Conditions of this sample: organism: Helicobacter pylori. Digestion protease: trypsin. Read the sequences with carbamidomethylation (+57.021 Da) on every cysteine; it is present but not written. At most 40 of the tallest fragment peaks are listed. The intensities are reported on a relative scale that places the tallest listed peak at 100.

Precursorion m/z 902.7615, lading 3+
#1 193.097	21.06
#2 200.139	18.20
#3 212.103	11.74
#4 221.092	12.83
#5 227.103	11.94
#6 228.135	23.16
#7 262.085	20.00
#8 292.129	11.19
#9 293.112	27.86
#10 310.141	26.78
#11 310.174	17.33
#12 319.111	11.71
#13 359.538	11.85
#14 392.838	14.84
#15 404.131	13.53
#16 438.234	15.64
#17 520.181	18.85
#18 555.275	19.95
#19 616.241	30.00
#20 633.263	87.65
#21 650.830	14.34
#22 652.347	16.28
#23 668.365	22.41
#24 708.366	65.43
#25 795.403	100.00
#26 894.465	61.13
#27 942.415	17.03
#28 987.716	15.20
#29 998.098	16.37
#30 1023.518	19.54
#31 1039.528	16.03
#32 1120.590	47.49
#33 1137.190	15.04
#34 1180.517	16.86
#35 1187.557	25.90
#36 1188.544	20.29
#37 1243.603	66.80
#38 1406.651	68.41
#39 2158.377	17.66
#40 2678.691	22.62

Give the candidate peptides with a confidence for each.
NM(ox)SGNLPETINIYGYEVSGNVQYK
Reliability: very high
Close rivals: none

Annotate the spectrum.
193.10 is internal-YG-CO | 200.14 is internal-NL-CO | 221.09 is internal-YG | 227.10 is internal-PE | 228.14 is internal-NL | 262.09 is b2 | 292.13 is internal-QY | 293.11 is internal-YE | 310.17 is y2 | 438.23 is y3 | 520.18 is b5 | 555.28 is internal-PETIN | 616.24 is b6-NH3 | 633.26 is b6 | 668.37 is internal-PETINI | 708.37 is y6 | 795.40 is y7 | 894.47 is y8 | 1023.52 is y9 | 1243.60 is y11 | 1406.65 is y12